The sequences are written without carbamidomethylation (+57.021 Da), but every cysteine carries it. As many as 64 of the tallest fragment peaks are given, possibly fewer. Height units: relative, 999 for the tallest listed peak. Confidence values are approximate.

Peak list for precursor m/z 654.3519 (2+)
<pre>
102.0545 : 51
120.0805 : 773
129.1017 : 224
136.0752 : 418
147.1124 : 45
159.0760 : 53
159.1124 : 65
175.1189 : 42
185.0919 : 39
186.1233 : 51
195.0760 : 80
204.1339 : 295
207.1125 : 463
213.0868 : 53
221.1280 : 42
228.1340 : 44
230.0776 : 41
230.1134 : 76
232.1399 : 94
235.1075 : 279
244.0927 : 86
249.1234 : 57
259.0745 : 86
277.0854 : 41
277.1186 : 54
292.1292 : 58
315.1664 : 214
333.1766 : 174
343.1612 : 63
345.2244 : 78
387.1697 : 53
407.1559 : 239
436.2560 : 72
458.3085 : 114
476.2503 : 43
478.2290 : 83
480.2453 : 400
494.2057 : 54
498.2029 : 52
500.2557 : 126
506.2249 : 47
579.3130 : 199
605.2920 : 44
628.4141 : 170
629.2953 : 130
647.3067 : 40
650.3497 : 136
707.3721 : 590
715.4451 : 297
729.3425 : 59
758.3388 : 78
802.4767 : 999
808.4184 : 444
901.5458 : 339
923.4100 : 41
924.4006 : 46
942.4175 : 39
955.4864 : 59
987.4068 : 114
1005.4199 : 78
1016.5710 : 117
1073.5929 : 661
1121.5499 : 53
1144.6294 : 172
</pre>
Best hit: YAGDVSSGILLGR, probability 0.99
Mods: none
Precursor mass error: +0.9 ppm
Bonds covered: 11 of 12
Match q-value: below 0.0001
From protein: Leucine aminopeptidase 1 (KIW84_010593, A0A9D4YLM9)
Taxon: Pisum sativum
Precursor neutral mass: 1306.689 Da
Order not shown by the fragments: G8-I9
Ions assigned: Imm-Y 136.0752, y1 175.1189, a2 207.1125, y2 232.1399, b2 235.1075, internal-AGD 244.0927, b3 292.1292, internal-AGDV 343.1612, y3 345.2244, b4 407.1559, y4 458.3085, a5 478.2290, b5 506.2249, y6 628.4141, y7 715.4451, y8 802.4767, y9 901.5458, y10 1016.5710, y11 1073.5929, y12 1144.6294
Likely co-fragmented peptide: EM[Oxidation]KLEENDFTGAVFEGK (3+, m/z 653.97): y1 147.1124, y2 204.1339, b2 277.0854, y3 333.1766, y4 480.2453, y5 579.3130, b5 647.3067, y6 650.3497, y7 707.3721, y8 808.4184, y9 955.4864, b8 1005.4199

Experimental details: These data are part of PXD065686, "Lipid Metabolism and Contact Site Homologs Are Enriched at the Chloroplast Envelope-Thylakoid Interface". Species sampled: Lathyrus oleraceus. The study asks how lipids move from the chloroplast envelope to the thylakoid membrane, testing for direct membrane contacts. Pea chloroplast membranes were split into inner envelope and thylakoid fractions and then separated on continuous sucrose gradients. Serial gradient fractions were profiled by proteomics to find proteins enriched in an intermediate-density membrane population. Recorded for this sample: material: chloroplast membrane fraction; extract: sucrose gradient membrane fraction, in-gel tryptic digest. The proteins were cleaved with trypsin. Measurements were performed with Orbitrap Eclipse as the instrument.